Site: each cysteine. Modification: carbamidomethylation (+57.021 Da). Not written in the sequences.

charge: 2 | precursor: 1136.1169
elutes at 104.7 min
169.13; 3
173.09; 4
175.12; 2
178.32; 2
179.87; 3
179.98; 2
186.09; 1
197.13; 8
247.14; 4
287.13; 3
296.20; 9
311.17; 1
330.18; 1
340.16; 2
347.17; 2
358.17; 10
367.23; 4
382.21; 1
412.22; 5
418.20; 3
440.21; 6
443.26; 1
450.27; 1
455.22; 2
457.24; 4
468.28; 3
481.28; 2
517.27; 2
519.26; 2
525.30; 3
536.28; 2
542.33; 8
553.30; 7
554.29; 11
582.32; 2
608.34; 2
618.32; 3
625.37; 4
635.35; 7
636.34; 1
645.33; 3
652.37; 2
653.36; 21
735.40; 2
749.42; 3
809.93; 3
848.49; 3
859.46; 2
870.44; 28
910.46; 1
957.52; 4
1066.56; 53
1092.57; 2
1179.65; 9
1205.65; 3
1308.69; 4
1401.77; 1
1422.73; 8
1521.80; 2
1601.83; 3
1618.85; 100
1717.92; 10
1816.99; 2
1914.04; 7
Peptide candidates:
1) ATGQPVVPVNEIPVPQGAVAGDR: 90%
Mods: none
Calculated mass: 2270.2019 Da
Error: +7.6 ppm
Bonds covered: 16 of 22
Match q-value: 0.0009
Observed mass: 2270.219 Da
Fragment assignments: int PV-CO = 169.13, b2 = 173.09, y1 = 175.12, int GQ = 186.09, int PV = 197.13, int TGQ = 287.13, int PVV = 296.20, int PVN = 311.17, a4 = 330.18, b4-H2O = 340.16, y3 = 347.17, b4 = 358.17, int GQPV = 382.21, y4 = 418.20, int PVNE = 440.21, b5 = 455.22, y5 = 517.27, b6-H2O = 536.28, int PVNEI = 553.30, b6 = 554.29, a7 = 625.37, b7-H2O = 635.35, b7-NH3 = 636.34, y7 = 645.33, b7 = 653.36, y16²⁺ = 809.93, y17²⁺ = 859.46, y9 = 870.44, y19²⁺ = 957.52, y11 = 1066.56, b11 = 1092.57, y12 = 1179.65, b12 = 1205.65, y13 = 1308.69, b14 = 1401.77, y14 = 1422.73, y15 = 1521.80, y16-NH3 = 1601.83, y16 = 1618.85, y17 = 1717.92, y18 = 1816.99, y19 = 1914.04

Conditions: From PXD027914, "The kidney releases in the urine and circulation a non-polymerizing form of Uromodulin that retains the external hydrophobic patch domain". Recorded for this sample: organism: Homo sapiens; method: Orbitrap Fusion Lumos, trypsin digest, EThcD. The digest was prepared with trypsin. How were the ions fragmented? By HCD.